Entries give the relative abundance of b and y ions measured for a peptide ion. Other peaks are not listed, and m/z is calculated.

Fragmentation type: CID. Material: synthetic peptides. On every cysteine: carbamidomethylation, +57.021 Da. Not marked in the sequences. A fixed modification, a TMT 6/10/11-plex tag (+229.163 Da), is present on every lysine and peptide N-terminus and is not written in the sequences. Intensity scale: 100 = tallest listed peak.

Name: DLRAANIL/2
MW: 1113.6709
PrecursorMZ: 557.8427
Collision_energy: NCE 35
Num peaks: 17
245.186 2 y2
329.206 4 y6²⁺
343.213 3 b4²⁺
345.197 48 b1
378.732 3 b5²⁺
430.266 2 y4
435.753 81 b6²⁺
458.281 5 b2
492.295 56 b7²⁺
501.303 100 y5
614.382 3 b3
657.404 5 y6
685.419 1 b4
756.457 3 b5
770.488 64 y7
870.500 6 b6
983.584 1 b7

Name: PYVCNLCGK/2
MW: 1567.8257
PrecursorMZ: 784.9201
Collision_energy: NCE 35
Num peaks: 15
376.276 29 y1
433.297 26 y2
490.286 55 b2
589.355 54 b3
593.328 46 y3
706.412 71 y4
749.385 43 b4
820.455 45 y5
863.428 52 b5
976.512 29 b6
980.485 100 y6
1079.554 46 y7
1136.543 22 b7
1193.564 17 b8
1242.617 13 y8

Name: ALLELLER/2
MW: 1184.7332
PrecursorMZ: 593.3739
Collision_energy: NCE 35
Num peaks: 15
175.119 14 y1
301.207 22 b1
304.162 3 y2
386.732 1 y6²⁺
414.291 25 b2
417.246 4 y3
527.375 28 b3
530.330 70 y4
656.418 100 b4
659.372 13 y5
769.502 72 b5
772.456 27 y6
882.586 43 b6
885.540 33 y7
1011.629 53 b7

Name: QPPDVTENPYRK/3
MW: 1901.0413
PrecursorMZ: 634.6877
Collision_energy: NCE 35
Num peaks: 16
358.229 22 b1
376.276 5 y1
396.750 1 y4²⁺
453.772 28 y5²⁺
455.282 2 b2
618.351 28 y8²⁺
667.361 15 b4
675.864 4 y9²⁺
724.391 6 y10²⁺
763.894 5 b11²⁺
766.430 3 b5
772.917 100 y11²⁺
867.477 1 b6
906.536 1 y5
996.520 9 b7
1110.563 2 b8

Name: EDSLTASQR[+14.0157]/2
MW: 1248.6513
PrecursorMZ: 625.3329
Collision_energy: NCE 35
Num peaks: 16
189.135 9 y1
317.193 3 y2
359.213 17 b1
404.225 4 y3
474.240 99 b2
475.262 32 y4
561.272 15 b3
576.310 14 y5
674.356 19 b4
689.394 9 y6
775.404 22 b5
776.426 100 y7
846.441 22 b6
891.453 23 y8
933.473 16 b7
1061.531 24 b8

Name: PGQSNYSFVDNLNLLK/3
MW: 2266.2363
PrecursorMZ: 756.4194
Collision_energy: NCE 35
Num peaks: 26
301.726 4 y3²⁺
358.747 4 y4²⁺
376.276 79 y1
472.311 4 y6²⁺
489.360 100 y2
529.824 2 y7²⁺
579.358 5 y8²⁺
599.335 2 b4
602.444 53 y3
652.892 25 y9²⁺
696.408 5 y10²⁺
713.378 16 b5
716.487 93 y4
777.940 23 y11²⁺
829.571 30 y5
834.962 46 y12²⁺
876.441 19 b6
878.478 4 y13²⁺
942.507 4 y14²⁺
943.614 26 y6
963.473 7 b7
1058.641 30 y7
1110.542 4 b8
1157.709 9 y8
1209.610 5 b9
1324.637 5 b10

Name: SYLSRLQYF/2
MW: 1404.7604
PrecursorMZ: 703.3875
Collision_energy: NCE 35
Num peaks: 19
317.202 13 b1
329.150 13 y2
418.745 24 b5²⁺
457.208 9 y3
475.287 7 b6²⁺
480.266 17 b2
539.316 67 b7²⁺
570.292 3 y4
593.350 27 b3
620.848 100 b8²⁺
680.382 27 b4
726.393 4 y5
813.425 18 y6
836.483 7 b5
926.509 18 y7
949.567 5 b6
1077.625 13 b7
1089.573 22 y8
1240.689 1 b8

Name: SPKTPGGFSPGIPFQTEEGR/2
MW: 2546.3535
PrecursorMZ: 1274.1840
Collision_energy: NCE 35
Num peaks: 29
591.273 2 y5
719.332 2 y6
736.419 1 b11²⁺
771.513 13 b3
789.881 1 y15²⁺
792.961 3 b12²⁺
872.561 19 b4
915.022 3 b14²⁺
963.453 60 y8
1026.635 2 b6
1067.560 1 y18²⁺
1076.537 4 y9
1083.656 4 b7
1094.096 6 b17²⁺
1116.087 100 y19²⁺
1133.559 4 y10
1158.617 2 b18²⁺
1187.128 8 b19²⁺
1230.725 36 b8
1317.643 24 y12
1464.712 4 y13
1471.831 8 b11
1521.733 5 y14
1578.755 4 y15
1584.915 28 b12
1675.807 42 y16
1776.855 9 y17
1829.036 2 b14
1957.095 1 b15

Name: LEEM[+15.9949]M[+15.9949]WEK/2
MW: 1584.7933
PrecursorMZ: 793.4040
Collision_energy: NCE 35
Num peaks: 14
343.254 41 b1
376.276 100 y1
472.297 77 b2
505.318 35 y2
601.339 88 b3
691.398 35 y3
748.375 29 b4
838.433 15 y4
895.410 18 b5
985.468 32 y5
1081.490 16 b6
1114.511 34 y6
1210.532 63 b7
1243.554 38 y7